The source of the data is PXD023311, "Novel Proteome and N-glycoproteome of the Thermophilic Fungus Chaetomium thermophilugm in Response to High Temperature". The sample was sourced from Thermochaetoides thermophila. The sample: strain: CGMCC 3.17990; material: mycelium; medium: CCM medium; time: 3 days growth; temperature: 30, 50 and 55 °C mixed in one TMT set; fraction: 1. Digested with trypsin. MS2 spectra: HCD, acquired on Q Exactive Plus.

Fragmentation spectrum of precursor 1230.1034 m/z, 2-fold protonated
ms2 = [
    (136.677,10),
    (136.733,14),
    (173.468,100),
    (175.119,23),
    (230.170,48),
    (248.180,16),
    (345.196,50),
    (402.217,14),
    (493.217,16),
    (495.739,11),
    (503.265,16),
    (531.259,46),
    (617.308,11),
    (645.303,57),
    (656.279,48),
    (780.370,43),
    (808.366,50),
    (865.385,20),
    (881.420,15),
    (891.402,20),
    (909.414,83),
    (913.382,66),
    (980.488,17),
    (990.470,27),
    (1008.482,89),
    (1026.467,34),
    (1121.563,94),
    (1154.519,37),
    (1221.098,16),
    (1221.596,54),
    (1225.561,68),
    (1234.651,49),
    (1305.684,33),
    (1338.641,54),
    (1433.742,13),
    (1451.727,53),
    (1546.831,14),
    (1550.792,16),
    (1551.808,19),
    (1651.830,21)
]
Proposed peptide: [TMT6plex]-DGENYTVLLAQIGAEYGC[Carbamidomethyl]TR
How sure: near certain, 99%
Precursor mass error: -3.2 ppm
Matched intensity: 88%
Cleavages seen: 15 of 19
From protein: Fimbrin (CTHT_0045270, G0S9B9)
Position in protein: 320-339
Neutral mass: 2458.192 Da
Order not shown by the fragments: G13-E15, G17-T19
Explained peaks: b8 at 1121.563; b7 at 1008.482; b6 at 909.414; y11 at 1225.561; y8 at 913.382; b4 at 645.303; y12 at 1338.641; precursor-17^2 at 1221.596; y13 at 1451.727; b5 at 808.366; b1 at 345.196; b9 at 1234.651; y5 at 656.279; cleaved tag at 230.170; b3 at 531.259; a5 at 780.370; y10 at 1154.519; y9 at 1026.467; b10 at 1305.684; b7-18 at 990.470; y1 at 175.119; y15 at 1651.830; b6-18 at 891.402; y14 iso1 at 1551.808; a7 at 980.488; y14 at 1550.792; precursor-18^2 at 1221.098; a3 at 503.265; y4 at 493.217; a6 at 881.420; b12 at 1546.831; b2 at 402.217; b11 at 1433.742; a4 at 617.308